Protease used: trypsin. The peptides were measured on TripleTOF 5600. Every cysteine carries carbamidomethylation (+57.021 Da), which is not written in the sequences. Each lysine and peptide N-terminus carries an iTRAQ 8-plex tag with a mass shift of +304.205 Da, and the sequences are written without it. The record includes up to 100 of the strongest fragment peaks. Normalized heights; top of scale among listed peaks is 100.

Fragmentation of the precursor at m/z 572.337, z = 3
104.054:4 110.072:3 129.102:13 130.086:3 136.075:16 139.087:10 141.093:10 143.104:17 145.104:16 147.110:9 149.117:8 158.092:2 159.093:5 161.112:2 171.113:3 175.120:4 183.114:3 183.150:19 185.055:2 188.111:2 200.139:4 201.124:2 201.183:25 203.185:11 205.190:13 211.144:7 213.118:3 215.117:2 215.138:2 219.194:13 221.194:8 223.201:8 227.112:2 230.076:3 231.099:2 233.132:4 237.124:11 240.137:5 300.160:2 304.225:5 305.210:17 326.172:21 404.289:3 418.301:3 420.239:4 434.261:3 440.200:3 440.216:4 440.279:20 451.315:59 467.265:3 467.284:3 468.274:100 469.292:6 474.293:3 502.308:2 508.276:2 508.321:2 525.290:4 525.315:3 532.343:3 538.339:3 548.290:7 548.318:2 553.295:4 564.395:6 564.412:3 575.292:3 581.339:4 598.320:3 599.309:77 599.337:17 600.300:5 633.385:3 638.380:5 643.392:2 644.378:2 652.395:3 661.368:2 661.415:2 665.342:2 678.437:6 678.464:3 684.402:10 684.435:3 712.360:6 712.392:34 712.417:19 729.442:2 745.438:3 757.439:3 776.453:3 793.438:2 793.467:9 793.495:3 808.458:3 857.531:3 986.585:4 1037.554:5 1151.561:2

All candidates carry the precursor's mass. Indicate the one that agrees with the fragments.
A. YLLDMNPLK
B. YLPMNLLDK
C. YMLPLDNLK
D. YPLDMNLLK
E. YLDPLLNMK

Best fit: C
Matched b and y ion counts: 3 for A, 2 for B, 9 for C, 4 for D and 3 for E.

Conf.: 99%
Assignments: 451.315 y1, 564.395 y2, 678.437 y3, 793.467 y4, 502.308 y6^2+, 468.274 b1, 599.309 b2, 712.392 b3, 1037.554 b6, 661.415 y3-NH3, 986.585 y6-NH3, 440.279 a1, 684.402 a3, 230.076 int(DN), 553.295 int(PLDNL), 104.054 immonium M, 136.075 immonium Y, 305.210 tag ion